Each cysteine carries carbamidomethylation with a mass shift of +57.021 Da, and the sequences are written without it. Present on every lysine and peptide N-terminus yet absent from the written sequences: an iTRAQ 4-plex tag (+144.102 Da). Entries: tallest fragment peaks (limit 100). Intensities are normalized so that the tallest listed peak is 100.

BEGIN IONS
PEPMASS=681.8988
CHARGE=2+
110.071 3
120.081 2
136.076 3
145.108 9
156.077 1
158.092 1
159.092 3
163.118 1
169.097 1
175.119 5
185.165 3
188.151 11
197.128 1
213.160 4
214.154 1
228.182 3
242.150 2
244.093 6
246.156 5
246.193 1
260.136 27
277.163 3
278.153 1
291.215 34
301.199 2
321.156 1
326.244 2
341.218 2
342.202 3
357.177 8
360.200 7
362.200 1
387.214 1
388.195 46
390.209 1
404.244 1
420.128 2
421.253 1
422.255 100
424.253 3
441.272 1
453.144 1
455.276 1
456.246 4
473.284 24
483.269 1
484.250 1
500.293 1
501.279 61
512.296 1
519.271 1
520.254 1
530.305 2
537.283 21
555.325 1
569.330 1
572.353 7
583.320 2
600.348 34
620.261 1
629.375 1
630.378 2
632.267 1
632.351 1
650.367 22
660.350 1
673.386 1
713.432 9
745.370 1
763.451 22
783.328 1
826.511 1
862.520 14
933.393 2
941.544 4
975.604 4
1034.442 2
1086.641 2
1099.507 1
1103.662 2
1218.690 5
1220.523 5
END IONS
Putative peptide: DQLVILDMK [99%]
Calculated monoisotopic mass: 1361.7832 Da
Error: -0.1 ppm
Intensity explained: 81%
From protein: Transmembrane emp24 domain-containing protein 10 (Tmed10, Q9D1D4)
Residues: 119-127
Taxon: Mus musculus
Neutral mass: 1361.783 Da
Specificity: one end was not made by the enzyme
Order not shown by the fragments: none
Fragment annotation:
- 291.215: y(1)
- 422.255: y(2)
- 537.283: y(3)
- 650.367: y(4)
- 763.451: y(5)
- 862.520: y(6)
- 975.604: y(7)
- 1103.662: y(8)
- 260.136: b(1)
- 388.195: b(2)
- 501.279: b(3)
- 600.348: b(4)
- 713.432: b(5)
- 826.511: b(6)
- 941.544: b(7)
- 404.244: y(2)-18
- 519.271: y(3)-18
- 520.254: y(3)-17
- 632.351: y(4)-18
- 1086.641: y(8)-17
- 483.269: b(3)-18
- 484.250: b(3)-17
- 583.320: b(4)-17
- 360.200: a(2)
- 473.284: a(3)
- 572.353: a(4)
- 673.386: prec-17(2+)
- 185.165: internal LV-28
- 213.160: internal LV
- 214.154: internal QL-28
- 242.150: internal QL
- 326.244: internal LVI
- 341.218: internal QLV
- 342.202: internal ILD
- 441.272: internal VILD
- 145.108: tag ion

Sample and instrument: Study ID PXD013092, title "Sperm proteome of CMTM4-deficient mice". Species sampled: Mus musculus. Recorded for this sample: material: sperm; itraq mix: Cmtm4 knockout and wild type. Cleaved with trypsin. Measurements were performed with Q Exactive as the instrument.